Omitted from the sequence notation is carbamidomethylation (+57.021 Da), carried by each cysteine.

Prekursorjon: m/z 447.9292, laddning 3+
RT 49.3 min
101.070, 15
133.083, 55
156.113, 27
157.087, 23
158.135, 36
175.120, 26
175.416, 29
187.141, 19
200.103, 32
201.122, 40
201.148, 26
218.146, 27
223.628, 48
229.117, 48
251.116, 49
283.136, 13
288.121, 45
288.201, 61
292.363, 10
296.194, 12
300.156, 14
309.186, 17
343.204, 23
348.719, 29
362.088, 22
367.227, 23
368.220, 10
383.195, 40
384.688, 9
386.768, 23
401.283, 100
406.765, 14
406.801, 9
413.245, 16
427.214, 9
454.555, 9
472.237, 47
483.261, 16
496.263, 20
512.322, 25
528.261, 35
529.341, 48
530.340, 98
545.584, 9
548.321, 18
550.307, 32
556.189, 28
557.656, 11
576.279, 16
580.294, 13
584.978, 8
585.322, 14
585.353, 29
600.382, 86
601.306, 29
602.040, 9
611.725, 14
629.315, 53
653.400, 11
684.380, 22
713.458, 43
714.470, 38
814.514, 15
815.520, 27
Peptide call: DLLGETLAQLIR
Confidence: firm, 99%
Runners-up: none in contention
Modified residues: none
Calculated monoisotopic mass: 1340.7664 Da
Source protein: Glutathione hydrolase 5 proenzyme (GGT5, P36269)
Species: Homo sapiens
Order not fixed by the main ion series: D1-L2, L3-E5
Assignments:
101.07	imm. Q
175.12	y1
201.12	a2
201.15	y3++
229.12	b2
288.20	y2
300.16	LGE internal
348.72	y6-NH3++
401.28	y3
512.32	y4-NH3
528.26	b5
529.34	y4
548.32	y10-H2O++
600.38	y5
629.32	b6
713.46	y6
814.51	y7

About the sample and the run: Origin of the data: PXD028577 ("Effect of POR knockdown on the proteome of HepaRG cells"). The material is from Homo sapiens. Experimental condition: strain: HepaRG; material: differentiated HepaRG cells; genotype: vector control. Enzyme used for proteolysis: trypsin. Instrument used: 6550 iFunnel Q-TOF LC/MS.